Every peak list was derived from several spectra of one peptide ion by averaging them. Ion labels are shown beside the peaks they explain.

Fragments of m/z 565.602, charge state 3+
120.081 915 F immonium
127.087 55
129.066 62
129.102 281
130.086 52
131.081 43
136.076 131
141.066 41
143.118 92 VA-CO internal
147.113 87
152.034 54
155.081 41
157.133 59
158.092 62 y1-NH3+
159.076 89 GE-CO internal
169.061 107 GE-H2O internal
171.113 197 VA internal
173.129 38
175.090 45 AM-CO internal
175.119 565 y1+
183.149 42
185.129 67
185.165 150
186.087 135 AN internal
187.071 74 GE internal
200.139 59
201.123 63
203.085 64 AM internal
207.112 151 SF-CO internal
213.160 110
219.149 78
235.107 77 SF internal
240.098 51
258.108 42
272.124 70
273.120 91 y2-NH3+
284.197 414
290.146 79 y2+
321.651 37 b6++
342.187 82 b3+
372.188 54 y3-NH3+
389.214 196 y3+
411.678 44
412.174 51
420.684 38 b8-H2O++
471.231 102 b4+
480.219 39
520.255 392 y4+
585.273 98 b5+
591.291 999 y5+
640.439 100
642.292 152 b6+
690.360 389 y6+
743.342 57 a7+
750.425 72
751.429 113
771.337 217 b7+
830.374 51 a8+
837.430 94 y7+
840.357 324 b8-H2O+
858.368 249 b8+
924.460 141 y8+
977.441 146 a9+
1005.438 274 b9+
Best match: RANENGESFVAMVDR (0.99)
Calculated mass: 1693.7842 Da | Source protein: Cysteine--tRNA ligase (cysS, P21888)

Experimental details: Organism of origin: Escherichia coli. Frag. method: HCD.